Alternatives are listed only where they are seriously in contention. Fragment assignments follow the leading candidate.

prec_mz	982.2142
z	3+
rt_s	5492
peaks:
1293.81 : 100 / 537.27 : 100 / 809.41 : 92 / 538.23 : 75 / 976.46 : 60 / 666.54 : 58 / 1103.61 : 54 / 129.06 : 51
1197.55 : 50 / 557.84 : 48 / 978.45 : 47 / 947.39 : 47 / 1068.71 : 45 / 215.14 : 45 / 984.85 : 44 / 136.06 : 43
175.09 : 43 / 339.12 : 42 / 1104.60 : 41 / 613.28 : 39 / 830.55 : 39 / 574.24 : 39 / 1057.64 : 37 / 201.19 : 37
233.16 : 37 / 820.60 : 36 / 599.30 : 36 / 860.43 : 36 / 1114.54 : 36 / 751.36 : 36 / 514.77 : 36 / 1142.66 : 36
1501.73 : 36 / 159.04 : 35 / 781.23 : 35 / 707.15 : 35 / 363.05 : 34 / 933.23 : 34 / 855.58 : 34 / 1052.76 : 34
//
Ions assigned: 830.55: y8, 1114.54: y10 +HF, 557.84: y10^2, 1068.71: y20^2, 613.28: b6, 809.41: b8 +PV, 574.24: b11^2 +PLQ, 666.54: b13^2 +LA, 1501.73: b15 +IG, 984.85: b19^2, 1293.81: b25^2, 129.06: y1-H2O, 751.36: b15^2 or y14^2, 976.46: p-H2O^3
Hits:
1. TRLGANPVPLQLAIGAEEHFTGVVDLVK (very likely, 90%)
Chemical formula: C133H218N36O39 | Calculated monoisotopic mass: 2943.6182 Da | Explained intensity: 39% | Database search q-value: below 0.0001

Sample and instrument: Peptides were produced with trypsin as the protease. Acquisition details: instrument Orbitrap Fusion, fragmentation HCD. Fragment tolerance: 0.5 m/z.